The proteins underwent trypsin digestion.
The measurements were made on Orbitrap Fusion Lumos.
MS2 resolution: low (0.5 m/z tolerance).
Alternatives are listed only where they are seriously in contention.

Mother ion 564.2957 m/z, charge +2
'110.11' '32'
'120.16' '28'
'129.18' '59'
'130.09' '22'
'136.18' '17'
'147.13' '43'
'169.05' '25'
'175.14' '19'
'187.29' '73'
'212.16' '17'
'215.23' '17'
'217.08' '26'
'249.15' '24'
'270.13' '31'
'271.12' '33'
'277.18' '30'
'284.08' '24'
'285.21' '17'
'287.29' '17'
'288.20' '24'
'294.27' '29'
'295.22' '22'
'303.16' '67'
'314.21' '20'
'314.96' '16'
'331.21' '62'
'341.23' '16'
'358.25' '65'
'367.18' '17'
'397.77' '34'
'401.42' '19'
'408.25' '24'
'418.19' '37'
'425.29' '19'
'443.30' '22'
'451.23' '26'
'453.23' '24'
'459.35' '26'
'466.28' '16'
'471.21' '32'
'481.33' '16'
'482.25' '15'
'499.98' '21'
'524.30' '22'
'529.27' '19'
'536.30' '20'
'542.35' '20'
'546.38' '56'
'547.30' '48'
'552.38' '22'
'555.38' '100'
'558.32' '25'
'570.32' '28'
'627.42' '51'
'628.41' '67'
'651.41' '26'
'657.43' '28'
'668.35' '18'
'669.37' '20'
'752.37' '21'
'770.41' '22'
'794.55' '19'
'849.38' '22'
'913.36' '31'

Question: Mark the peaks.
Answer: 147.13: y1+ +K; 358.25: y3+ +PN; 459.35: y4+ +T; 558.32: y5+ +V; 657.43: y6+ +V; 794.55: y7+ +H; 397.77: y7++; 499.98: y9++ +GF; 471.21: b4+; 570.32: b5+ +V; 669.37: b6+ +V; 770.41: b7+ +T; 129.18: y1-H2O+; 341.23: y3-NH3+; 169.05: b2-H2O+; 453.23: b4-H2O+; 552.38: b5-H2O+; 651.41: b6-H2O+; 752.37: b7-H2O+; 849.38: b8-H2O+; 443.30: a4+; 542.35: a5+; 555.38: precursor-H2O++; 110.11: immonium H; 120.16: immonium F

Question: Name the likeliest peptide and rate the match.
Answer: EGFHVVTPNK
Posterior probability: 0.99
Also possible: none in contention

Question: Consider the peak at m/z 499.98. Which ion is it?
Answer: It is y9++ at m/z 499.98: the last 9 residues (GFHVVTPNK), charge 2+.

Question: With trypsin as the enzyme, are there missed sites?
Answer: The peptide contains none.

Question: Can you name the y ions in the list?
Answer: y1, y3, y4, y5, y6, y7 and y9.

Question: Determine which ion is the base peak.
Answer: m/z 555.38 is labelled precursor-H2O++, which refers to the whole peptide after loss of water.